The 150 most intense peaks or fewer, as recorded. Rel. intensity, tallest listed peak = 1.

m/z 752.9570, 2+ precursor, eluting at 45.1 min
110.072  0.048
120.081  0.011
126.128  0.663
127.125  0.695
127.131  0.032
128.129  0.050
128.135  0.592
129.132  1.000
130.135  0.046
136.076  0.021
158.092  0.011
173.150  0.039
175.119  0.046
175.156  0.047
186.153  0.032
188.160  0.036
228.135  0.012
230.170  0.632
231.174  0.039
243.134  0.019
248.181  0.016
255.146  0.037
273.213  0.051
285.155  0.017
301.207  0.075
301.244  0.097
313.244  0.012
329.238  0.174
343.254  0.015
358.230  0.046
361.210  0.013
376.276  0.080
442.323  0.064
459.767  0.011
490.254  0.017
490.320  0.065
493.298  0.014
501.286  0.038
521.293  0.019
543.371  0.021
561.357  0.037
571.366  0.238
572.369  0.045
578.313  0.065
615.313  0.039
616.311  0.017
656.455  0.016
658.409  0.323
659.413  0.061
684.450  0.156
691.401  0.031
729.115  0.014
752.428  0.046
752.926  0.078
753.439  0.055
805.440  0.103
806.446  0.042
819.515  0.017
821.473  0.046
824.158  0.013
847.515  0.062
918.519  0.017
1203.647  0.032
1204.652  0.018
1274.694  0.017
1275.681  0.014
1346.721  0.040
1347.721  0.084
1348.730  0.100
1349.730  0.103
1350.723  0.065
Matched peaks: 376.28 (y1+ +K(+229.16)) | 490.32 (y2+ +N) | 561.36 (y3+ +A) | 658.41 (y4+ +P) | 821.47 (y5+ +Y) | 329.24 (b1+ +(+229.16)-V) | 442.32 (b2+ +I) | 571.37 (b3+ +E) | 684.45 (b4+ +L) | 847.52 (b5+ +Y) | 301.24 (a1+) | 543.37 (a3+) | 656.46 (a4+) | 819.52 (a5+) | 243.13 (int IE) | 136.08 (imm Y) | 230.17 (whole tag) | 126.13 (reporter) | 127.13 (reporter) | 127.13 (reporter) | 128.13 (reporter) | 128.14 (reporter) | 129.13 (reporter) | 130.14 (reporter) | 231.17 (whole tag 13C) | 572.37 (b3+ 13C) | 659.41 (y4+ 13C)
Shortlist:
* (+229.16)-VIELYPANK(+229.16) (99%)
PTMs: a TMT 6/10/11-plex tag on the N-terminus and a TMT 6/10/11-plex tag on K9; Chemical formula: C65[13C]8H119N13[15N]2O18; Calculated monoisotopic mass: 1503.9067 Da; Error: -4.8 ppm; Matched intensity: 76%; Backbone bonds with an ion: 8 of 8; Source protein: peptidylprolyl isomerase (fkbp4, F8W2D1); Protein positions: 374-382; Neutral mass: 1503.899 Da
Another precursor seems to contribute: (+229.16)-AGYGINILGSGPR (2+, m/z 752.42): 175.12 (y1+) | 358.23 (b2+) | 521.29 (b3+) | 578.31 (b4+) | 691.40 (b5+) | 805.44 (b6+) | 1203.65 (y12+)

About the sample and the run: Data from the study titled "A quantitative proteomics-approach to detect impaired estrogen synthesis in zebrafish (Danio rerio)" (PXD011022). Taxonomy: Danio rerio. Tissue homogenized in urea/thiourea/CHAPS/TEAB; TCEP reduction, iodoacetamide alkylation, overnight trypsin digestion; TMT-6plex labelling and pooling; nanoLC gradient 5–95% acetonitrile, data-dependent acquisition on Q Exactive. Sample details: material: testis; time: 21 days exposure. The sample was digested using trypsin. Acquisition was done on Q Exactive.